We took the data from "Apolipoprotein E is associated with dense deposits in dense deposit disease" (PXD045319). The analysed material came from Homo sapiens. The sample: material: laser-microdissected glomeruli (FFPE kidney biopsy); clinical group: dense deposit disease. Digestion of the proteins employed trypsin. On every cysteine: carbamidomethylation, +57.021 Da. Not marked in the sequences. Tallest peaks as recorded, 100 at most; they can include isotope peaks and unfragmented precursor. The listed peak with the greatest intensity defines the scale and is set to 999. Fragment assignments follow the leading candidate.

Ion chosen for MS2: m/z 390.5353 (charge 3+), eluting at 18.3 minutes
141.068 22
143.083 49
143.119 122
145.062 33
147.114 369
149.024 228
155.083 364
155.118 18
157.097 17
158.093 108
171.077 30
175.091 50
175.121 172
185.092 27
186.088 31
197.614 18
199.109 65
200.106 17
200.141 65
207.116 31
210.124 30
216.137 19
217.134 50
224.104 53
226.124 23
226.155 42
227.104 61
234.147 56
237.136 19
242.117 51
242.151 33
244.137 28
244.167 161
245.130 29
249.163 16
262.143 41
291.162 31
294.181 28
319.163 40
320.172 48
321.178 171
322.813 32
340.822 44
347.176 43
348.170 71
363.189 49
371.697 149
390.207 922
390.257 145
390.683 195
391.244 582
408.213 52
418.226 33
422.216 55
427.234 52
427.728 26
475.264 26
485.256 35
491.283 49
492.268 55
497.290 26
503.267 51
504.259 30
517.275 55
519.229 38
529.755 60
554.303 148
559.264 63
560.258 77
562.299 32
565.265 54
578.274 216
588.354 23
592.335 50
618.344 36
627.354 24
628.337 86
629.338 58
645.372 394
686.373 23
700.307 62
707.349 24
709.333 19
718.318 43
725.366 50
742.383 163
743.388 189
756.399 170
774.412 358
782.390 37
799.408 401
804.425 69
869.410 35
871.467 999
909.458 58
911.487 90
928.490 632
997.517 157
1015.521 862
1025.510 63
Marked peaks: internal-SG at 145.062, y1 at 147.114, b2 at 155.083, internal-PS-CO at 157.097, internal-PS at 185.092, internal-PQ(+0.98)-CO at 199.109, b3-H2O at 224.104, internal-PQ(+0.98) at 227.104, b3 at 242.117, y2 at 262.143, y3 at 319.163, y8-H2O²⁺ at 427.234, y8-NH3²⁺ at 427.728, y4 at 475.264, y5 at 588.354, y6-H2O at 627.354, y6-NH3 at 628.337, y6-NH3 M+1 at 629.338, y6 at 645.372, y7-H2O at 756.399, y7 at 774.412, y8 at 871.467, y9 at 928.490, y10-H2O at 997.517, y10 at 1015.521
Call: GPSGPQ(+0.98)GIRGDK
Match confidence: 0.99
Mods: deamidation on Q6; Chemical formula: C48H80N16O18; Monoisotopic mass: 1168.5837 Da; Share of listed intensity explained: 43%; Source protein: Collagen alpha-2(I) chain (COL1A2, P08123); Protein positions: 997-1008; Observed mass: 1168.584 Da